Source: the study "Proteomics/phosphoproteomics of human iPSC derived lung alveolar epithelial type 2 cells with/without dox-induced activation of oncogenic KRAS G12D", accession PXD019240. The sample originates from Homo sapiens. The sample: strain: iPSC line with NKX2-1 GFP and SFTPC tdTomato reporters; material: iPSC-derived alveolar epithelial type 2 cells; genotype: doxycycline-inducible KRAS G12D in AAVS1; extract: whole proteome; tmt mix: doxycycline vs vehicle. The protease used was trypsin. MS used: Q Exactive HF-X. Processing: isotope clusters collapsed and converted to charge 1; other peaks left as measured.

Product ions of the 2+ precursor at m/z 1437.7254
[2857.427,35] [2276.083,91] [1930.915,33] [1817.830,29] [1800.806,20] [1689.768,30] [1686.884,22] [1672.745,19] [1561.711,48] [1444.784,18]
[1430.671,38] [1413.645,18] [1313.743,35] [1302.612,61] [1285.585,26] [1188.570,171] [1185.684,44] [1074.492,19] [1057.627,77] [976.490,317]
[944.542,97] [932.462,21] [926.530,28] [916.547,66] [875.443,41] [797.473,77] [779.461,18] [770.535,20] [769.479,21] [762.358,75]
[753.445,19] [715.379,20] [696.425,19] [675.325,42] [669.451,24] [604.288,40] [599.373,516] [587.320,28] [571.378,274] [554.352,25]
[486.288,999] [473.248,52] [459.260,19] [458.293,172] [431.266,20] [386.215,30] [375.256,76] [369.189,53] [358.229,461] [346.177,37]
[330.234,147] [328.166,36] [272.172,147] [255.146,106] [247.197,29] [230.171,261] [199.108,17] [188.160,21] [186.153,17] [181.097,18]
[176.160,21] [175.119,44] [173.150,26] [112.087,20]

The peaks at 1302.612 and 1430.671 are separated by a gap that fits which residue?
Measured gap 128.059 versus residue mass 128.059: a match to glutamine (Q).

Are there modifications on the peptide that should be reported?
Yes, namely a TMT 6/10/11-plex tag on the N-terminus.

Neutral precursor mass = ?
The value is 2873.436 Da, the product of (m/z − 1.00728) and 2.

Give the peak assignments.
| m/z | ion |
|---|---|
| 112.087 | imm R-NH3 |
| 175.119 | y1 |
| 181.097 | int(PT-H2O) |
| 199.108 | int(PT) |
| 230.171 | intact tag |
| 255.146 | y2-NH3 |
| 272.172 | y2 |
| 328.166 | int(PTF-H2O) |
| 330.234 | a1 |
| 346.177 | int(PTF) |
| 358.229 | b1 |
| 369.189 | y3-NH3 |
| 386.215 | y3 |
| 458.293 | a2 |
| 459.260 | int(LPTF) |
| 473.248 | y4 |
| 486.288 | b2 |
| 571.378 | a3 |
| 587.320 | int(PTFLQ) |
| 599.373 | b3 |
| 604.288 | y5 |
| 675.325 | y6 |
| 696.425 | b4 |
| 715.379 | int(PTFLQQ) |
| 762.358 | y7 |
| 769.479 | a5 |
| 779.461 | b5-H2O |
| 797.473 | b5 |
| 875.443 | y8 |
| 916.547 | a6 |
| 926.530 | b6-H2O |
| 944.542 | b6 |
| 976.490 | y9 |
| 1057.627 | b7 |
| 1074.492 | y10-NH3 |
| 1185.684 | b8 |
| 1188.570 | y11 |
| 1285.585 | y12-NH3 |
| 1302.612 | y12 |
| 1313.743 | b9 |
| 1413.645 | y13-NH3 |
| 1430.671 | y13 |
| 1444.784 | b10 |
| 1561.711 | y14 |
| 1672.745 | y15-NH3 |
| 1686.884 | b12 |
| 1689.768 | y15 |
| 1800.806 | y16-NH3 |
| 1817.830 | y16 |
| 1930.915 | y17 |
| 2276.083 | y20 |

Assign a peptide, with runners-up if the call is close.
[TMT6plex]-QQLPTFLQQMQNPDTLSAMSNPR
Posterior probability: 0.99

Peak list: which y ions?
y1, y2, y3, y4, y5, y6, y7, y8, y9, y11, y12, y13, y14, y15, y16, y17 and y20.

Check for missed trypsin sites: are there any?
None were missed.

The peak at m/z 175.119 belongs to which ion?
That peak, m/z 175.119, is y1: the last residue (R), charge 1+.

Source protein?
Ubiquilin-1 (UBQLN1, Q9UMX0), residues 436 to 458.